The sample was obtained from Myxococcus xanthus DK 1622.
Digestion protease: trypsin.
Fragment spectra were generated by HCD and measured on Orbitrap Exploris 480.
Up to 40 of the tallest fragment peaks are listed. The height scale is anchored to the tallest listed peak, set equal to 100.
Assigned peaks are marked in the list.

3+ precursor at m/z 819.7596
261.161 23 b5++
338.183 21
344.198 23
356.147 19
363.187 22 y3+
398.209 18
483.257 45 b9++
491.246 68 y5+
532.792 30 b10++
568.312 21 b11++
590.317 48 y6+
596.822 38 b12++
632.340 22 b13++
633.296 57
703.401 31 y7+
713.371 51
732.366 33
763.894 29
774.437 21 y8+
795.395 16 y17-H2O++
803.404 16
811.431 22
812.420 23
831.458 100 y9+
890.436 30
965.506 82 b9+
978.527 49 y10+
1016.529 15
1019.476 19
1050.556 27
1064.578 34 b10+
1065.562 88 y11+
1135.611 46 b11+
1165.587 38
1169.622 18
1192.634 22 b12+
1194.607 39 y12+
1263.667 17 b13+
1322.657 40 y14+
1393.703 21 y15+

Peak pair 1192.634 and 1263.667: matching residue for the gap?
Between the peaks lies a gap of 71.033, matching alanine (A), for which the residue mass is 71.037.

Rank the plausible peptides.
* VAPRPTEVDVAGAESFGALVGASEK (very high, 99%)